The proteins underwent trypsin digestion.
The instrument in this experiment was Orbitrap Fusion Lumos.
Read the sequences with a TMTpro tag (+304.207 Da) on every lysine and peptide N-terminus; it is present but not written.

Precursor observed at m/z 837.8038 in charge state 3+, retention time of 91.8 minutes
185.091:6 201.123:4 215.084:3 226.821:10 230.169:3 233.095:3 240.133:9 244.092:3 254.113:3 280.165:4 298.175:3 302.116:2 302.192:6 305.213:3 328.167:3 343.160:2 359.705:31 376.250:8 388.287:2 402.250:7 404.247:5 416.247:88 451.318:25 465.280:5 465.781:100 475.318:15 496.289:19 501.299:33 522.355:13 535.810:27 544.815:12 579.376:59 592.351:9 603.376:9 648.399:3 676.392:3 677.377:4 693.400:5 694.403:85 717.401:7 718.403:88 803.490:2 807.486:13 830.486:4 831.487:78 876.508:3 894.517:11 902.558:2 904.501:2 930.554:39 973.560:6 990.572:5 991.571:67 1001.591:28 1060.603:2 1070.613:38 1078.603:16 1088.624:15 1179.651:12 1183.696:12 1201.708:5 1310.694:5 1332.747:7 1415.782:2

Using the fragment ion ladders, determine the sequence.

The precursor is at m/z 837.8038, its charge is 3+, and its neutral mass is 2510.390 Da.

y ions in order from the C-terminus, measured from water plus a proton (19.018):
y1 451.318: +432.300 = K(+304.21)
y2 522.355: +71.037 = A
y3 579.376: +57.021 = G
y4 694.403: +115.027 = possibly D
y5 807.486: +113.083 = L/I
y6 894.517: +87.031 = S
y7 991.571: +97.054 = P
y8 1078.603: +87.032 = S
y9 1179.651: +101.048 = T
y10 1310.694: +131.043 = M
From the last y ion to the intact peptide (MH+): 1200.70 = an unread stretch

b series, N-terminal end first, starting from the mass of a proton (1.007):
b1 376.250: +375.243 = A with the terminal +304.21
b2 475.318: +99.068 = V
b3 603.376: +128.058 = Q
b4 718.403: +115.027 = D
b5 831.487: +113.084 = L/I
b6 930.554: +99.067 = V
b7 1001.591: +71.037 = A
b8 1088.624: +87.033 = S
b9 1201.708: +113.084 = L/I
b10 1332.747: +131.039 = M

Partial sequence: AVQDLVASLMTSPSL[115.027 Da]GAK. Read L as L or I.

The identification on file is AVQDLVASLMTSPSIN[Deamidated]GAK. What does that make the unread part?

115.027: N[Deamidated], 115.027 by calculation
Whole peptide: calculated 2510.391 Da, measured 2510.390.

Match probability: 0.99
Peak identities: 451.318 y1 | 522.355 y2 | 579.376 y3 | 694.403 y4 | 807.486 y5 | 404.247 y5²⁺ | 894.517 y6 | 991.571 y7 | 496.289 y7²⁺ | 1078.603 y8 | 1179.651 y9 | 1310.694 y10 | 376.250 b1 | 475.318 b2 | 603.376 b3 | 718.403 b4 | 831.487 b5 | 930.554 b6 | 1001.591 b7 | 1088.624 b8 | 1201.708 b9 | 1332.747 b10 | 676.392 y4-H2O | 677.377 y4-NH3 | 876.508 y6-H2O | 973.560 y7-H2O | 1070.613 b8-H2O | 1183.696 b9-H2O | 1415.782 b11-H2O | 803.490 a5 | 902.558 a6 | 185.091 int SP | 201.123 int SL | 215.084 int MT-H2O | 233.095 int MT | 244.092 int QD | 280.165 int PSI-H2O | 298.175 int PSI | 343.160 int VQD | 305.213 cleaved tag